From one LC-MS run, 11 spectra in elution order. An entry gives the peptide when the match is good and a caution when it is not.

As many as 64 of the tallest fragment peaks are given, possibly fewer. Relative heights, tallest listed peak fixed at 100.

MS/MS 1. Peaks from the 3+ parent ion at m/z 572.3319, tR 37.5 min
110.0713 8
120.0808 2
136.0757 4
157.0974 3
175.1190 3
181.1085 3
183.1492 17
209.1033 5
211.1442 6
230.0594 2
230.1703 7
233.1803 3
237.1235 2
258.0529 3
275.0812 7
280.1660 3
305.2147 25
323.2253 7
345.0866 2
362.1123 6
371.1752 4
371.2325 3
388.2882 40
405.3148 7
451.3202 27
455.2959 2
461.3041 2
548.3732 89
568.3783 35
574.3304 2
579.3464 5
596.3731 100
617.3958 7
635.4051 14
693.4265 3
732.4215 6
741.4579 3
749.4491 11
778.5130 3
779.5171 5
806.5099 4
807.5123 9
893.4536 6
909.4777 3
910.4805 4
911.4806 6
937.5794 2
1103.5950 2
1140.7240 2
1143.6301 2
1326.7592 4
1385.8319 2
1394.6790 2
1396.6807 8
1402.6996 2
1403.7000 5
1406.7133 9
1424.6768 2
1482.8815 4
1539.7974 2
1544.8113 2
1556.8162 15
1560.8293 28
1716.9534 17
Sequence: K[TMTpro]YPIC[Carbamidomethyl]NSPK[TMTpro] 85%; else [TMTpro]-KYPIC[Carbamidomethyl]NSPK[TMTpro] 10%
Same sequence; the site is what is uncertain.
Fragment assignments, assuming the first:
* 136.0757 = immonium Y
* 183.1492 = int(PI-CO)
* 211.1442 = int(PI)
* 275.0812 = int(C[Carbamidomethyl]N)
* 305.2147 = whole tag
* 362.1123 = int(C[Carbamidomethyl]NS)
* 371.1752 = int(PIC[Carbamidomethyl])
* 405.3148 = a1
* 451.3202 = y1
* 548.3732 = y2
* 568.3783 = a2
* 579.3464 = b2-NH3
* 596.3731 = b2
* 617.3958 = y3-H2O
* 635.4051 = y3
* 693.4265 = b3
* 732.4215 = y4-NH3
* 749.4491 = y4
* 778.5130 = a4
* 806.5099 = b4
* 909.4777 = y5

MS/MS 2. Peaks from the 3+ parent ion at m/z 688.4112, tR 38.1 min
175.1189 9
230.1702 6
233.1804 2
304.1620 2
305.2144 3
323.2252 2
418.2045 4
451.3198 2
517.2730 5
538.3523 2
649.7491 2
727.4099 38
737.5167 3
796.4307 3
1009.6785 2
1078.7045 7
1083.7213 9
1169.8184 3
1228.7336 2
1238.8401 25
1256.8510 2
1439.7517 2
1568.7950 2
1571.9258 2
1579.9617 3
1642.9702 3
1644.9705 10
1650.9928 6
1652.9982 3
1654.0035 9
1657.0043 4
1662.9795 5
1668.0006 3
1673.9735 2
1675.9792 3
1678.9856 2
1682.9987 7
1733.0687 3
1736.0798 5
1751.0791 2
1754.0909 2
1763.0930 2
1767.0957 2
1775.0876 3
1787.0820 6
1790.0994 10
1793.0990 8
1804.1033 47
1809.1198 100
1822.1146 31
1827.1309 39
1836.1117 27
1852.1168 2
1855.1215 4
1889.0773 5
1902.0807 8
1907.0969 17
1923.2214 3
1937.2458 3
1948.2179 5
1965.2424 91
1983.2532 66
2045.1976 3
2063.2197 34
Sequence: [TMTpro]-K[TMTpro]K[TMTpro]S[Phospho]PIVNER 90%
Fragment assignments:
* 175.1189 = y1
* 304.1620 = y2
* 305.2144 = whole tag
* 418.2045 = y3
* 517.2730 = y4
* 727.4099 = y6
* 737.5167 = b1
* 796.4307 = y7-H3PO4
* 1169.8184 = b2
* 1228.7336 = y8-H3PO4
* 1238.8401 = b3-H3PO4
* 2063.2197 = parent

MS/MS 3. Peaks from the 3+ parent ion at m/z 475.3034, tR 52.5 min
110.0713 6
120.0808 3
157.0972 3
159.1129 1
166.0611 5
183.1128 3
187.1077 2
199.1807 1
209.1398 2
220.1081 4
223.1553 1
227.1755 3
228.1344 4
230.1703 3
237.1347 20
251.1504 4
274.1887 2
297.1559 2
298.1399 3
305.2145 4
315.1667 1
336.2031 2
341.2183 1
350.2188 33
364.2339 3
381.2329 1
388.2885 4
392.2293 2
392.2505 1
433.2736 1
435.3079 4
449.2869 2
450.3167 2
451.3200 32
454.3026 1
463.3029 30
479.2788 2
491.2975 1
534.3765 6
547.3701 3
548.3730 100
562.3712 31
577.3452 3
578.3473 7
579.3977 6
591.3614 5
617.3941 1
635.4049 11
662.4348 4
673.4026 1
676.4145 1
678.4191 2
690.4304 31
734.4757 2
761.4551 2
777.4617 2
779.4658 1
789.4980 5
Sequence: VHLIVQVSPK[TMTpro] 99%
Fragment assignments:
* 110.0713 = immonium H
* 159.1129 = int(VS-CO)
* 187.1077 = int(VS)
* 199.1807 = int(LI-CO)
* 209.1398 = a2
* 223.1553 = int(HL-CO)
* 227.1755 = int(LI)
* 228.1344 = int(VQ)
* 237.1347 = b2
* 251.1504 = int(HL)
* 297.1559 = int(QVS-H2O)
* 305.2145 = whole tag
* 315.1667 = int(QVS)
* 341.2183 = int(IVQ)
* 350.2188 = b3
* 364.2339 = int(HLI)
* 435.3079 = a4
* 451.3200 = y1
* 454.3026 = int(LIVQ)
* 463.3029 = b4
* 534.3765 = a5
* 548.3730 = y2
* 562.3712 = b5
* 617.3941 = y3-H2O
* 635.4049 = y3
* 662.4348 = a6
* 673.4026 = b6-NH3
* 690.4304 = b6
* 734.4757 = y4
* 789.4980 = b7

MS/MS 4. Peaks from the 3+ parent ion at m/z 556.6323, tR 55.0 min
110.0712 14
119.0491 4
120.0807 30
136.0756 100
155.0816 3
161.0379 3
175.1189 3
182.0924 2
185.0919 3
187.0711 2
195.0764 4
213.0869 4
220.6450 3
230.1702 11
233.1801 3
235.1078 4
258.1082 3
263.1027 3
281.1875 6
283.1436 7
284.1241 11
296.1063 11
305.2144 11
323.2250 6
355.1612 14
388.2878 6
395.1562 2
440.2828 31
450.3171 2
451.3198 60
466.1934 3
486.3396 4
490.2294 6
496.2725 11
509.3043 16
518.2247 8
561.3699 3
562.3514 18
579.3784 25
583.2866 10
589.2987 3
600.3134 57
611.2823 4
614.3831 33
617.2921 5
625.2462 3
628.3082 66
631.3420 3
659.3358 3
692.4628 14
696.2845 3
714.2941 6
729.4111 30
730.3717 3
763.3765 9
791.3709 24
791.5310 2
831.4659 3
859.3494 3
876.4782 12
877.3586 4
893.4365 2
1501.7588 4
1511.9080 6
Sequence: ETEPGEAYVIQK[TMTpro] 90%
Fragment assignments:
* 136.0756 = immonium Y
* 213.0869 = b2-H2O
* 258.1082 = int(GEA)
* 284.1241 = int(EPG)
* 305.2144 = whole tag
* 355.1612 = int(PGEA)
* 451.3198 = y1
* 518.2247 = int(PGEAY)
* 561.3699 = y2-H2O
* 562.3514 = y2-NH3
* 579.3784 = y2
* 617.2921 = int(PGEAYV)
* 625.2462 = b6-H2O
* 692.4628 = y3
* 696.2845 = b7-H2O
* 714.2941 = b7
* 791.5310 = y4
* 859.3494 = b8-H2O
* 877.3586 = b8

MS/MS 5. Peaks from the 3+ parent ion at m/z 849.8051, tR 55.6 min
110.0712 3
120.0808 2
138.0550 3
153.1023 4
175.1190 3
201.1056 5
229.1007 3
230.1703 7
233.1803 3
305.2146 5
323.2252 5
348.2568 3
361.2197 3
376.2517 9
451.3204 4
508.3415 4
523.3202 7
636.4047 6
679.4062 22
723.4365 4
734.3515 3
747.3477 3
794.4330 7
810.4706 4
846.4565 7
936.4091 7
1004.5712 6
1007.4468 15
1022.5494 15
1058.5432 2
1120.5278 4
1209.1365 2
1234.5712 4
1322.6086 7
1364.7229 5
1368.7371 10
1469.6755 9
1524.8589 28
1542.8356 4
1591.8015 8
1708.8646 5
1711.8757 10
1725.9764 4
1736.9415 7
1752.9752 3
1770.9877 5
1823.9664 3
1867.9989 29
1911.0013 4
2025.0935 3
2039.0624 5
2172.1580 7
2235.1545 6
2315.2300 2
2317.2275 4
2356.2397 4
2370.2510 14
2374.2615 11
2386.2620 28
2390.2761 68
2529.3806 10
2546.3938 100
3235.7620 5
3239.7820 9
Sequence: [TMTpro]-AFLSSPDHLNRPIN[Deamidated]GNGK[TMTpro] as its M+1 isotope 90%
Fragment assignments:
* 110.0712 = immonium H
* 120.0808 = immonium F
* 305.2146 = whole tag
* 348.2568 = a1
* 376.2517 = b1
* 451.3204 = y1
* 508.3415 = y2
* 523.3202 = b2
* 636.4047 = b3
* 679.4062 = y4
* 723.4365 = b4
* 794.4330 = y5
* 810.4706 = b5
* 1004.5712 = y7
* 1022.5494 = b7
* 1524.8589 = y11
* 1542.8356 = b11
* 1736.9415 = y13
* 1752.9752 = b13
* 1823.9664 = y14
* 1867.9989 = b14
* 1911.0013 = y15
* 2039.0624 = b16
* 2546.3938 = parent

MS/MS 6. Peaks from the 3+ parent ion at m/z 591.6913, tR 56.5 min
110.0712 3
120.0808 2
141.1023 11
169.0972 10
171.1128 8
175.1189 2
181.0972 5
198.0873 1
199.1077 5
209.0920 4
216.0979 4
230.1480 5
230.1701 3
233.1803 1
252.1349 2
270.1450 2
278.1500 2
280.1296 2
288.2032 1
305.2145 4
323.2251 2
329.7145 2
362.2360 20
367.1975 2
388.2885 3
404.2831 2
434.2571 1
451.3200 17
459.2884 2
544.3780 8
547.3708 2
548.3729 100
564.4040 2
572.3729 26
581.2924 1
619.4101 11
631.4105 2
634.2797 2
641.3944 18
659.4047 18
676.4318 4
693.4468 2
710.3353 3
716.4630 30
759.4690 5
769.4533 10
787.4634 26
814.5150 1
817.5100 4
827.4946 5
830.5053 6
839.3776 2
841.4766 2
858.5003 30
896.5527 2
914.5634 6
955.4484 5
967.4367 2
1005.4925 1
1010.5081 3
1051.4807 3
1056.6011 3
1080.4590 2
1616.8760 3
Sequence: [TMTpro]-GPLSQAPTPAPK[TMTpro] as its M+1 isotope 99%
Fragment assignments:
* 141.1023 = int(AP-CO)
* 169.0972 = int(AP)
* 171.1128 = int(PT-CO)
* 181.0972 = int(PT-H2O)
* 198.0873 = int(SQ-H2O)
* 199.1077 = int(PT)
* 216.0979 = int(SQ)
* 252.1349 = int(APT-H2O)
* 270.1450 = int(APT)
* 305.2145 = whole tag
* 362.2360 = b1
* 367.1975 = int(APTP)
* 451.3200 = y1
* 459.2884 = b2
* 544.3780 = a3
* 548.3729 = y2
* 572.3729 = b3
* 619.4101 = y3
* 631.4105 = a4
* 641.3944 = b4-H2O
* 659.4047 = b4
* 716.4630 = y4
* 759.4690 = a5
* 769.4533 = b5-H2O
* 787.4634 = b5
* 817.5100 = y5
* 830.5053 = a6
* 841.4766 = b6-NH3
* 858.5003 = b6
* 896.5527 = y6-H2O
* 914.5634 = y6
* 1056.6011 = b8

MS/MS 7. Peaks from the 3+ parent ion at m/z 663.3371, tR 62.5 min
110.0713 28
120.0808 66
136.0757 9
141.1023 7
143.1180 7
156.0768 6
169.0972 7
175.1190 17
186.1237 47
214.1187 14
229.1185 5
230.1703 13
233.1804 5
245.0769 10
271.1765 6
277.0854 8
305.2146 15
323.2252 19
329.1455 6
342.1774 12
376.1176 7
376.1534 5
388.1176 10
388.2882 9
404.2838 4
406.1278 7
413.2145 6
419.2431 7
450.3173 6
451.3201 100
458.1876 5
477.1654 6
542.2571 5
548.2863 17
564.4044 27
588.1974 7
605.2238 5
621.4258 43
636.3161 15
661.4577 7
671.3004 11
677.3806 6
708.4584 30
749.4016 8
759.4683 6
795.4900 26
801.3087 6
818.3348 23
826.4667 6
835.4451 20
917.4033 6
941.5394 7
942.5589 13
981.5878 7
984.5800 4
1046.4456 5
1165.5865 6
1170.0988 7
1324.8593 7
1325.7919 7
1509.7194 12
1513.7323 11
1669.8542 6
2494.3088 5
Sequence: NVQAEEM[Oxidation]VEFSSGLK[TMTpro] 99%
Fragment assignments:
* 120.0808 = immonium F
* 186.1237 = a2
* 214.1187 = b2
* 229.1185 = int(VE)
* 277.0854 = int(EM[Oxidation])
* 305.2146 = whole tag
* 329.1455 = int(QAE)
* 342.1774 = b3
* 376.1534 = int(EM[Oxidation]V)
* 388.1176 = int(EEM[Oxidation]-H2O)
* 406.1278 = int(EEM[Oxidation])
* 413.2145 = b4
* 451.3201 = y1
* 458.1876 = int(QAEE)
* 477.1654 = int(AEEM[Oxidation])
* 542.2571 = b5
* 564.4044 = y2
* 621.4258 = y3
* 671.3004 = b6
* 708.4584 = y4
* 795.4900 = y5
* 801.3087 = b7-NH3
* 818.3348 = b7
* 917.4033 = b8
* 942.5589 = y6
* 1046.4456 = b9

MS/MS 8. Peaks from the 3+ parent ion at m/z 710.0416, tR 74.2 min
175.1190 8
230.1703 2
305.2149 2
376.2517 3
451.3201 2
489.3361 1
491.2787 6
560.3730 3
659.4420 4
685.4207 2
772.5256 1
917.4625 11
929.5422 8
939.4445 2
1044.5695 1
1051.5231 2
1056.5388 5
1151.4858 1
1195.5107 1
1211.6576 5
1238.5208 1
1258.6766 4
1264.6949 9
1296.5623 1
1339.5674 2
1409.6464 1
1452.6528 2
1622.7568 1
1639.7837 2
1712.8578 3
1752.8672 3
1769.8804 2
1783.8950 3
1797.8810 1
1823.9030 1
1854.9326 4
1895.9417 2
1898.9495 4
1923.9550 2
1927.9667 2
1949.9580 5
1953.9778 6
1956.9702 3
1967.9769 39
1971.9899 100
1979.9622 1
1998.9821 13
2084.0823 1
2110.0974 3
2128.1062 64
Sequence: [TMTpro]-AIAVLTSGGDAQGMNAAVR with a sodium ion in place of a proton (+21.982 Da); the site is not settled 90%
Fragment assignments:
* 175.1190 = y1
* 305.2149 = whole tag
* 376.2517 = b1
* 489.3361 = b2
* 560.3730 = b3
* 659.4420 = b4
* 772.5256 = b5
* 917.4625 = y9
* 1151.4858 = y12-NH3
* 1211.6576 = b10
* 1238.5208 = y13-NH3
* 1264.6949 = b11-H2O
* 1339.5674 = y14-NH3
* 1452.6528 = y15-NH3
* 1622.7568 = y17-NH3
* 1639.7837 = y17
* 1712.8578 = b15
* 1752.8672 = y18
* 1783.8950 = b16
* 1854.9326 = b17
* 2128.1062 = parent

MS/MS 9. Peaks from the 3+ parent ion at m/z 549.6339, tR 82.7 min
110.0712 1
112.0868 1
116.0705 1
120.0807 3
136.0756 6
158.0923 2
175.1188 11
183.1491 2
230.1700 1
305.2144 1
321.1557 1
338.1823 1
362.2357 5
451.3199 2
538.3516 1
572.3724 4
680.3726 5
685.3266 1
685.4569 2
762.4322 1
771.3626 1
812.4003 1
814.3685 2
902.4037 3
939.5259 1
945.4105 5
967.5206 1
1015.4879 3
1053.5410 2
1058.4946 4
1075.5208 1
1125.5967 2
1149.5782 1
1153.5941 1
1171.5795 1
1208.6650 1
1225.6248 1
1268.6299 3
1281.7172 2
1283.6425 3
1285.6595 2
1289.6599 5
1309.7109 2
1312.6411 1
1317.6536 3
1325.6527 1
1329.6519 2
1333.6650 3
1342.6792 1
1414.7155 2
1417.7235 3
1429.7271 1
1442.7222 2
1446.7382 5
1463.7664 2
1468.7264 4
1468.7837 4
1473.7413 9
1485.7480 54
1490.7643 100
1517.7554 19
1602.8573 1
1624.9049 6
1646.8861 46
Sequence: [TMTpro]-GPILMELQTYR, carrying a sodium ion in place of a proton (+21.982 Da) at an undetermined site 90%
Fragment assignments:
* 112.0868 = immonium R-NH3
* 136.0756 = immonium Y
* 158.0923 = y1-NH3
* 175.1188 = y1
* 305.2144 = whole tag
* 321.1557 = y2-NH3
* 338.1823 = y2
* 362.2357 = b1
* 572.3724 = b3
* 680.3726 = y5
* 685.4569 = b4
* 814.3685 = y6-NH3
* 939.5259 = a6
* 945.4105 = y7-NH3
* 967.5206 = b6
* 1058.4946 = y8-NH3
* 1075.5208 = y8
* 1171.5795 = y9-NH3
* 1208.6650 = b8
* 1268.6299 = y10-NH3
* 1281.7172 = a9
* 1285.6595 = y10
* 1309.7109 = b9
* 1646.8861 = parent

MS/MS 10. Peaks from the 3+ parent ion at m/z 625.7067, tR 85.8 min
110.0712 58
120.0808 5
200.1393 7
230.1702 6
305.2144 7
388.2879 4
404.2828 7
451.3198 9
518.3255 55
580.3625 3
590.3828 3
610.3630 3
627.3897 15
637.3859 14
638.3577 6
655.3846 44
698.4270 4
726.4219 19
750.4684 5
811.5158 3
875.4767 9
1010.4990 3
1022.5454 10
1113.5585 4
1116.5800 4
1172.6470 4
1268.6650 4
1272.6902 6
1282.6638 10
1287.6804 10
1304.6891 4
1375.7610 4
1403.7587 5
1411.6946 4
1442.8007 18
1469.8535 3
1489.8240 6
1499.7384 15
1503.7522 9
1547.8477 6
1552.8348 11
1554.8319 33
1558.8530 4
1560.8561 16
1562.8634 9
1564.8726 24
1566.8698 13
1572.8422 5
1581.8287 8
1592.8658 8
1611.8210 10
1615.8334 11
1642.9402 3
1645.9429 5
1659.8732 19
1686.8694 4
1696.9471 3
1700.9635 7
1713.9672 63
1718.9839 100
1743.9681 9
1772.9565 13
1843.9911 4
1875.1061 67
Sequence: no confident match

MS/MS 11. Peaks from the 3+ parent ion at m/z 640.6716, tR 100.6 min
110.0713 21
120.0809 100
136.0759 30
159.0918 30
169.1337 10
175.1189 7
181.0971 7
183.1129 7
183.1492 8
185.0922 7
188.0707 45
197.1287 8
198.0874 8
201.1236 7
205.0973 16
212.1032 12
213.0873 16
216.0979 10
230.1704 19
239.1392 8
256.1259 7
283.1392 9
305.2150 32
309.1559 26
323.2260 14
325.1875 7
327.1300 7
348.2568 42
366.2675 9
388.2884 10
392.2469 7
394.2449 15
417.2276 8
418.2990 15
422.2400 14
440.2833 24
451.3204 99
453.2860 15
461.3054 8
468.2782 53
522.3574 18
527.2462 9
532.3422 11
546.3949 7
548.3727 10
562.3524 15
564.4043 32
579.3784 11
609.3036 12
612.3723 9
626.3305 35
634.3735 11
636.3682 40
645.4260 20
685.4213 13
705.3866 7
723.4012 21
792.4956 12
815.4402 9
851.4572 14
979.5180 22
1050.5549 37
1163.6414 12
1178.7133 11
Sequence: [TMTpro]-YPASQQALMPPNLW 99%
Fragment assignments:
* 136.0759 = immonium Y
* 159.0918 = immonium W
* 205.0973 = y1
* 305.2150 = whole tag
* 309.1559 = int(PPN)
* 325.1875 = int(PNL)
* 422.2400 = int(PPNL)
* 440.2833 = a1
* 468.2782 = b1
* 609.3036 = y5-NH3
* 626.3305 = y5
* 636.3682 = b3
* 705.3866 = b4-H2O
* 723.4012 = b4
* 851.4572 = b5
* 979.5180 = b6
* 1050.5549 = b7
* 1163.6414 = b8

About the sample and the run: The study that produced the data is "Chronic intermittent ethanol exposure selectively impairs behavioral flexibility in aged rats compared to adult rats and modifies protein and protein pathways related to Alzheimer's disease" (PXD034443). Sample organism: Rattus norvegicus. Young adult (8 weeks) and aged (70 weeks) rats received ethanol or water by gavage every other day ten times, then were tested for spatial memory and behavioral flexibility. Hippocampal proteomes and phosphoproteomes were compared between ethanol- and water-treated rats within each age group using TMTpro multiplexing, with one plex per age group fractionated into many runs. Experimental condition: material: hippocampus; time: young adult (8 weeks old at start); tmt mix: ethanol gavage and water gavage rats; fraction: 10. The proteins underwent trypsin digestion. Data acquired on Q Exactive HF.